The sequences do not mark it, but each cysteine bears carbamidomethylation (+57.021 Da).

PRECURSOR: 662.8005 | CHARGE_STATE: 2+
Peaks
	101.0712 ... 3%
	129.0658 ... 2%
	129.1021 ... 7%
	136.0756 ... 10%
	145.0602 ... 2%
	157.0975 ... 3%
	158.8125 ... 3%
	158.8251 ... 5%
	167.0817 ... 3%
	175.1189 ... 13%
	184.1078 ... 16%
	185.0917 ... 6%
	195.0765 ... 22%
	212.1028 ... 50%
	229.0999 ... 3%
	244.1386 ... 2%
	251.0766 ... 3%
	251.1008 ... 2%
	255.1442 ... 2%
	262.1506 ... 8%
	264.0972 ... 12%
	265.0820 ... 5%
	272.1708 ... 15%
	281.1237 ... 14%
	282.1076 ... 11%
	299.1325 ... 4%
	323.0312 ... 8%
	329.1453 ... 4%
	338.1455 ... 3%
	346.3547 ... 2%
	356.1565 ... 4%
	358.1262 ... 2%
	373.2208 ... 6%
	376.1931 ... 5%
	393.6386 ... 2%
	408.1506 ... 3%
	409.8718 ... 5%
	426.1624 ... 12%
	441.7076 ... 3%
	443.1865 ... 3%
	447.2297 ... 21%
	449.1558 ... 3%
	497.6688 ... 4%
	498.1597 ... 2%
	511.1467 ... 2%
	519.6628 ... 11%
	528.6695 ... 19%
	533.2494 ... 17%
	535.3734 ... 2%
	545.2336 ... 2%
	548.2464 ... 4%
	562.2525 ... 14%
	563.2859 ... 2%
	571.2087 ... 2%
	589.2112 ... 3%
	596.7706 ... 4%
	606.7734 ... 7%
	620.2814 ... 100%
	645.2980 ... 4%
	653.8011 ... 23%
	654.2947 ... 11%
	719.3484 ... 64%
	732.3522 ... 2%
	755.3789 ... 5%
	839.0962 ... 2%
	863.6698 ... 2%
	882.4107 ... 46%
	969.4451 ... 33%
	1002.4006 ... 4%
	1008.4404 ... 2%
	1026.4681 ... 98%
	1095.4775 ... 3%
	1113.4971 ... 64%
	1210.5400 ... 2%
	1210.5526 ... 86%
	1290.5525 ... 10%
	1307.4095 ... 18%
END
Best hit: NPSGSYVSCTPR
Est. probability: 99%
Molecular formula: C54H85N17O20S
Theoretical neutral mass: 1323.5877 Da
Precursor error: -1.0 ppm
Share of listed intensity explained: 77%
Protein: Disintegrin and metalloproteinase domain-containing protein 15 (ADAM15, Q13444)
Protein positions: 563-574
Peak annotations:
175.1189,y1
272.1708,y2
373.2208,y3
533.2494,y4
620.2814,y5
719.3484,y6
882.4107,y7
441.7076,y7 2+
969.4451,y8
1026.4681,y9
1113.4971,y10
1210.5526,y11
212.1028,b2
299.1325,b3
356.1565,b4
443.1865,b5
255.1442,y2-NH3
1095.4775,y10-H2O
548.2464,y10-H2O 2+
596.7706,y11-H2O 2+
195.0765,b2-NH3
281.1237,b3-H2O
282.1076,b3-NH3
338.1455,b4-H2O
426.1624,b5-NH3
184.1078,a2
653.8011,precursor-H2O 2+
654.2947,precursor-NH3 2+
145.0602,int. SG
157.0975,int. PS-CO
167.0817,int. PS-H2O
185.0917,int. PS
251.1008,int. SY
329.1453,int. PSGS
136.0756,Imm-Y

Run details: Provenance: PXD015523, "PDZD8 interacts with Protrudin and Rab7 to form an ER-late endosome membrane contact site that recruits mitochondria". The sample was sourced from Homo sapiens. Experimental condition: strain: HCT116; material: cells; treatment: DSP crosslinking; extract: immunoprecipitation, on-bead tryptic digest. Proteolysis: trypsin. Data acquired on Q Exactive Plus. Charge deconvolution was applied to those fragments whose charge was readable.